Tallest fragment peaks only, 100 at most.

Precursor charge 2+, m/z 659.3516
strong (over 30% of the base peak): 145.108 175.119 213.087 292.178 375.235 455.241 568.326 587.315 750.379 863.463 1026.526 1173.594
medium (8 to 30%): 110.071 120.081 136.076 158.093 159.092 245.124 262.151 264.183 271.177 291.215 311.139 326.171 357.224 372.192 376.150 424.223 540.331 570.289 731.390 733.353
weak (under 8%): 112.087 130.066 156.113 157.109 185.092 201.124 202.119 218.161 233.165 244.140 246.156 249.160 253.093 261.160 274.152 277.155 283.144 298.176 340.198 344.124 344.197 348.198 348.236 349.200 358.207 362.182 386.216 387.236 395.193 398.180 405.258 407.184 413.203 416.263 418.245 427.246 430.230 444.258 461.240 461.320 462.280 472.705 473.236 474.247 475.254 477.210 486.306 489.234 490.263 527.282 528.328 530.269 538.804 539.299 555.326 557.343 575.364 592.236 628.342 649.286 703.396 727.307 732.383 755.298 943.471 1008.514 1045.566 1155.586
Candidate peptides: {"(+144.10)-FYLYPDISR": 0.80, "(+144.10)-FYLYPDLSR": 0.15}
I/L variants: identical fragment masses.
Observed mass: 1316.689 Da
Fragment ions (best match):
- y1, 175.119
- y2, 262.151
- y3, 375.235
- y4, 490.263
- y5, 587.315
- y6, 750.379
- y7, 863.463
- y8, 1026.526
- b1, 292.178
- b2, 455.241
- b3, 568.326
- b4, 731.390
- b6, 943.471
- y1-H2O, 157.109
- y1-NH3, 158.093
- y2-H2O, 244.140
- y2-NH3, 245.124
- y3-H2O, 357.224
- y3-NH3, 358.207
- y4-NH3, 473.236
- y5-NH3, 570.289
- y6-NH3, 733.353
- y8-H2O, 1008.514
- a1, 264.183
- a2, 427.246
- a3, 540.331
- a4, 703.396
- int(PD-CO), 185.092
- int(IS), 201.124
- int(PD), 213.087
- int(YL-CO), 249.160
- int(YL), 277.155
- int(PDI), 326.171
- int(YPD), 376.150
- int(PDIS), 413.203
- int(LYPD), 489.234
- imm. R-NH3, 112.087
- imm. F, 120.081
- imm. Y, 136.076
- whole tag, 145.108

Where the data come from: Sampled organism(s): Mus musculus. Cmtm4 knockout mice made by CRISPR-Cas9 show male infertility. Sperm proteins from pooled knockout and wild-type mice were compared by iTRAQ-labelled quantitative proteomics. Recorded for this sample: material: sperm; itraq mix: Cmtm4 knockout and wild type. The protease used was trypsin. Instrument of acquisition: Q Exactive.